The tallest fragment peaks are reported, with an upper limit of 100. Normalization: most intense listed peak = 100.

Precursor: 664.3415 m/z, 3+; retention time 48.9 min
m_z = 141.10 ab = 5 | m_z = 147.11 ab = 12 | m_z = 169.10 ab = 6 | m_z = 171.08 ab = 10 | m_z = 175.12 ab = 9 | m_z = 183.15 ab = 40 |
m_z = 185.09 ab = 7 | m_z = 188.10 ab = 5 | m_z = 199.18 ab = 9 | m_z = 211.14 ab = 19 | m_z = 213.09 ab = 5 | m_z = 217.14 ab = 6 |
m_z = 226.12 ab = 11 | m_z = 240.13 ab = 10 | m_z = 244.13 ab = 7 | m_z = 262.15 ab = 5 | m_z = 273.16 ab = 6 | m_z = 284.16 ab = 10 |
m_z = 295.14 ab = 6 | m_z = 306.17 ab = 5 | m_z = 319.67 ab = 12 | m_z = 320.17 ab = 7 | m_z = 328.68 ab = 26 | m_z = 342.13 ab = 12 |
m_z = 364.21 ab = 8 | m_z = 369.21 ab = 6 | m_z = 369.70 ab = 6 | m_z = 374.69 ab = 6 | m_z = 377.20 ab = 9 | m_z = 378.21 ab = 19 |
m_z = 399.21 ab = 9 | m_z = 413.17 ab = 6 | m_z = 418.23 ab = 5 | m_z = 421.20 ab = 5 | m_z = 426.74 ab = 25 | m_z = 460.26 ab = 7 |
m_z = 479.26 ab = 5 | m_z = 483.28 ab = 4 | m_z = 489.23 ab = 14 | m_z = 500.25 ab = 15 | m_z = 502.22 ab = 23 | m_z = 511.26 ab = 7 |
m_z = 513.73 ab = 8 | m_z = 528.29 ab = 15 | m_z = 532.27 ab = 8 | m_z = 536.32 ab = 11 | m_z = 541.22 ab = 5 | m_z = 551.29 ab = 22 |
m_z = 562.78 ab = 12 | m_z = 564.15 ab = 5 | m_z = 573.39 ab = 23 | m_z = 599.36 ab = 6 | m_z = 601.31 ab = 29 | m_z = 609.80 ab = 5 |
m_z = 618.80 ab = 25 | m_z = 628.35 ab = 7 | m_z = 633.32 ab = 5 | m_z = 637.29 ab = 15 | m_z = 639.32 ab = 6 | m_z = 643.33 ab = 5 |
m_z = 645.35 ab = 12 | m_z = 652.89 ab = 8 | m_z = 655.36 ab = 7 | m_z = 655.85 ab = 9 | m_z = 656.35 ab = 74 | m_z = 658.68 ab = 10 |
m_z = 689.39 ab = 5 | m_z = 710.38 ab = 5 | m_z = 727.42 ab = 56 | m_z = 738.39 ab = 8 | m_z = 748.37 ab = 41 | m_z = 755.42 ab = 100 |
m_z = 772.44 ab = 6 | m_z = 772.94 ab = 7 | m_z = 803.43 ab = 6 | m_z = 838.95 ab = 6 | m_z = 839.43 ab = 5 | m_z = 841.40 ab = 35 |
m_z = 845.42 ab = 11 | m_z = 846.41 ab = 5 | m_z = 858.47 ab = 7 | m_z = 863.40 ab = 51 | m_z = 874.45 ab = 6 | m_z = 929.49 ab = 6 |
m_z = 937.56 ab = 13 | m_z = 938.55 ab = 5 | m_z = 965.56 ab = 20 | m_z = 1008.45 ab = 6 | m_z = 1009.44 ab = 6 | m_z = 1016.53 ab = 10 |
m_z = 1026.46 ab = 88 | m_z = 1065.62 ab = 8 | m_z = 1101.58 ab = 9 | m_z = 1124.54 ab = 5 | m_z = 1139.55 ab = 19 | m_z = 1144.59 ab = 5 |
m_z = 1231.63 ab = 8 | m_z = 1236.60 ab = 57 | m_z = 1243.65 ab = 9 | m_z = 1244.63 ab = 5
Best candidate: QGRSVQVPIYDFTTHSR - firm, 99%
Mods: none; Elemental formula: C87H135N27O27; Monoisotopic mass: 1990.0021 Da; Explained intensity: 63%; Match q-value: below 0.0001; Protein's organism: Mus musculus; Order taken from the database: Q1-V5
Fragment matches:
| m/z | ion |
|---|---|
| 175.12 | y1 |
| 183.15 | int(PI-CO) |
| 211.14 | int(PI) |
| 262.15 | y2 |
| 319.67 | b6-H2O++ |
| 320.17 | b6-NH3++ |
| 328.68 | b6++ |
| 369.21 | b7-H2O++ |
| 369.70 | b7-NH3++ |
| 374.69 | y6++ |
| 378.21 | b7++ |
| 399.21 | y3 |
| 418.23 | b8-NH3++ |
| 426.74 | b8++ |
| 483.28 | b9++ |
| 489.23 | int(PIYD) |
| 500.25 | y4 |
| 511.26 | b5-NH3 |
| 513.73 | y8++ |
| 528.29 | b5 |
| 601.31 | y5 |
| 609.80 | y10-H2O++ |
| 618.80 | y10++ |
| 628.35 | a6 |
| 639.32 | b6-NH3 |
| 656.35 | b6 |
| 727.42 | a7 |
| 738.39 | b7-NH3 |
| 748.37 | y6 |
| 755.42 | b7 |
| 863.40 | y7 |
| 937.56 | a9 |
| 965.56 | b9 |
| 1008.45 | y8-H2O |
| 1009.44 | y8-NH3 |
| 1026.46 | y8 |
| 1139.55 | y9 |
| 1236.60 | y10 |
| 1243.65 | b11 |

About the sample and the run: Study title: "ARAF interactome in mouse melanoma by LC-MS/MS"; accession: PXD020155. The sample was sourced from Mus musculus. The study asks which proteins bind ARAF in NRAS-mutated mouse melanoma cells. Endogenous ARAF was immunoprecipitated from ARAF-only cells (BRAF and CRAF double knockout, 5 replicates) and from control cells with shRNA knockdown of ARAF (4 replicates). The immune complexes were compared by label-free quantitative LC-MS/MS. Proteins were cut into peptides with trypsin. Fragment spectra were generated by HCD and measured on Q Exactive HF-X.